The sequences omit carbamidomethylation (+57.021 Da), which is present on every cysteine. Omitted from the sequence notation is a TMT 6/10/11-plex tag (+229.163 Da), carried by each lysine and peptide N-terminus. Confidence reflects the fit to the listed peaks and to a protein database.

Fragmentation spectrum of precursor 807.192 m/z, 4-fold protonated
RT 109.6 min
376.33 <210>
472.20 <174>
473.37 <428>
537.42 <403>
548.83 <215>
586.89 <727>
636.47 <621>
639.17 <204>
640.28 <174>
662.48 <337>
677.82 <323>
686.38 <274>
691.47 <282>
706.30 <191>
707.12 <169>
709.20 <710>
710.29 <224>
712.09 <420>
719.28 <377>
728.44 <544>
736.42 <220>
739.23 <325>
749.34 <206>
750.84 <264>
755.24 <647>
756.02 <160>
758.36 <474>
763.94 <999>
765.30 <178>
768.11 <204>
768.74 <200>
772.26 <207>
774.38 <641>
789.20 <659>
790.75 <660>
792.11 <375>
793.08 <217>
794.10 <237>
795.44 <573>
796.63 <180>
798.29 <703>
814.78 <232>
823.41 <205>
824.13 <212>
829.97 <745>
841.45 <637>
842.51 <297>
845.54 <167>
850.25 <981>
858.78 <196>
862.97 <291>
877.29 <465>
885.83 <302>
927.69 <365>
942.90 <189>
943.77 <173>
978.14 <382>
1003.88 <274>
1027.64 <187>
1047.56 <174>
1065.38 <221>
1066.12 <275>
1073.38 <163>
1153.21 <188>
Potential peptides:
1. QVETEEAGVVTTATASVNLKVS[+79.9663]PK, 99%
PTMs: phosphorylation on S22 | Molecular formula: C129[13C]12H241N31[15N]3O48P | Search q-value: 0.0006 | Observed mass: 3224.739 Da | Order not shown by the fragments: Q1-G8, A13-T14, A15-S16, V17-L19, V21-S22
Peak annotations: y1 = 376.33; y2 = 473.37; y4 = 739.23; y5^2 = 548.83; y8^2 = 712.09; y12^2 = 877.29; y13^2 = 927.69; y14^2 = 978.14; y15^2 = 1027.64; b8 = 1073.38; b14^2 = 823.41; b13-H2O^2 = 763.94

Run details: organism=Homo sapiens. Experimental condition: strain: HEK293T; material: cells; extract: phosphopeptide enrichment (Fe-NTA); fraction: 6. The proteins underwent trypsin digestion. Mass spectrometer Orbitrap Fusion Lumos, fragmentation CID. Fragment m/z values are accurate only to about 0.5.